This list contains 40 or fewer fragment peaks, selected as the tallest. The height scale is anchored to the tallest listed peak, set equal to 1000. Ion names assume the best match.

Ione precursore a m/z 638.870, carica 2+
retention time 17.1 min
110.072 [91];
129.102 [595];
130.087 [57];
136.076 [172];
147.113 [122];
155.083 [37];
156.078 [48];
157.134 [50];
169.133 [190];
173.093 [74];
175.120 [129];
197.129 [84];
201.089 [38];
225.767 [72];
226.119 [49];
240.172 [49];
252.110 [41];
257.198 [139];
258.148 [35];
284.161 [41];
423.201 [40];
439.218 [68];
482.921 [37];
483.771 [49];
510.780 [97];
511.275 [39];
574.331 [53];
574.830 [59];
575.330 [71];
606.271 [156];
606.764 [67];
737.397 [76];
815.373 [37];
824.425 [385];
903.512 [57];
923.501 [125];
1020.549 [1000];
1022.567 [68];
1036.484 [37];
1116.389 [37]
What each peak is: 136.08 -> immonium Y | 169.13 -> int PV-28 | 175.12 -> y1 | 197.13 -> int PV | 240.17 -> b2-17 | 257.20 -> b2 | 284.16 -> int PVS | 510.78 -> y9(2+) | 574.33 -> y5 | 574.83 -> y10(2+) | 575.33 -> y10(2+)+i | 737.40 -> y6 | 824.43 -> y7 | 923.50 -> y8 | 1020.55 -> y9
Putative peptide: KKPVSYSQLAR
Confidence in the match: high, 99%
Could also be: none
Modified residues: none; Formula: C57H97N17O16; Backbone bonds with an ion: 7 of 10; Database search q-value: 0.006; Observed mass: 1275.725 Da; Residues whose order the peaks leave open: S7-A10

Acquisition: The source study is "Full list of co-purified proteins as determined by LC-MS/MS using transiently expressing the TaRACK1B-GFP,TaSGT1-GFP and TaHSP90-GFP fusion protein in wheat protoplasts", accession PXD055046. Organism: Triticum aestivum. GFP-tagged wheat proteins TaRACK1B, TaSGT1 and TaHSP90 were transiently expressed in wheat protoplasts and immunoprecipitated to identify their co-purifying interacting proteins by LC-MS/MS. Each run holds the pull-down of one bait protein. The peptides come from proteins digested with trypsin. How were the ions fragmented? By HCD.